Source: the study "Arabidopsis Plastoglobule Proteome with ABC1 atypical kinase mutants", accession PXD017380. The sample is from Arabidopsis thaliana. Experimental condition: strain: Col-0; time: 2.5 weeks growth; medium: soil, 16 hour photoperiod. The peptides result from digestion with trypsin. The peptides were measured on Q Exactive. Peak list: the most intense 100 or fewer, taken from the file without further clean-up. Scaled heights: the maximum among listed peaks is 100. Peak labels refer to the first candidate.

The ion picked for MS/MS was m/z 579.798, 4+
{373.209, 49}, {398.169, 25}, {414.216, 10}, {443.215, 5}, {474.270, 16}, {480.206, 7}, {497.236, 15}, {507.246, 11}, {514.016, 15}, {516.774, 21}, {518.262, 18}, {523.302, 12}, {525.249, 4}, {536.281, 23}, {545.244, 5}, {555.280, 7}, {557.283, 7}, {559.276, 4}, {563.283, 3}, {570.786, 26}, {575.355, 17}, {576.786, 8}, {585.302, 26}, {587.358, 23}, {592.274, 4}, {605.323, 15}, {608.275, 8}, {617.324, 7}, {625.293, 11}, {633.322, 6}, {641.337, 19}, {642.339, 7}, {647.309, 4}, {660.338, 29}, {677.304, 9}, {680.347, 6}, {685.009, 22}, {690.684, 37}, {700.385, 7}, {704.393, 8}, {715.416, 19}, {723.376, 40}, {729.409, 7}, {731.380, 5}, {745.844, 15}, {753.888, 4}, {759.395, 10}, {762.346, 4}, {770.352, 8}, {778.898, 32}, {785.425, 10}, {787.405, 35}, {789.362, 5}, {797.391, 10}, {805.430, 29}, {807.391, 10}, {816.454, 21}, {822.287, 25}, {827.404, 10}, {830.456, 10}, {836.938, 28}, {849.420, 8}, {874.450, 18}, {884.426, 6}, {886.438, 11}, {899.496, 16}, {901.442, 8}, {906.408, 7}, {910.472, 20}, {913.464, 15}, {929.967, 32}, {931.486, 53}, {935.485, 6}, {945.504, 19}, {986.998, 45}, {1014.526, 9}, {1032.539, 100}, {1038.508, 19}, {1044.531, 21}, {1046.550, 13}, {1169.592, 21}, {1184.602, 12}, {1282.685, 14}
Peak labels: 373.209 (y3), 807.391 (y7), 935.485 (y8), 1032.539 (y9), 516.774 (y9^2), 1169.592 (y10), 585.302 (y10^2), 1282.685 (y11), 723.376 (y12^2), 787.405 (y13^2), 836.938 (y14^2), 929.967 (y16^2), 986.998 (y17^2), 690.684 (y18^3), 518.262 (y4-H2O), 617.324 (y5-H2O), 1014.526 (y9-H2O), 576.786 (y10-NH3^2), 633.322 (y11-NH3^2), 778.898 (y13-NH3^2), 398.169 (internal-PNGE), 414.216 (internal-YLH), 497.236 (internal-PNGEV), 625.293 (internal-PNGEVQ), 660.338 (internal-PKDGVY)
Putative IDs:
1. VFPNGEVQYLHPKDGVYPEK (secure)
Modifications: none | Formula: C108H158N26O31 | Calculated mass: 2315.1586 Da | Backbone bonds with an ion: 12 of 19 | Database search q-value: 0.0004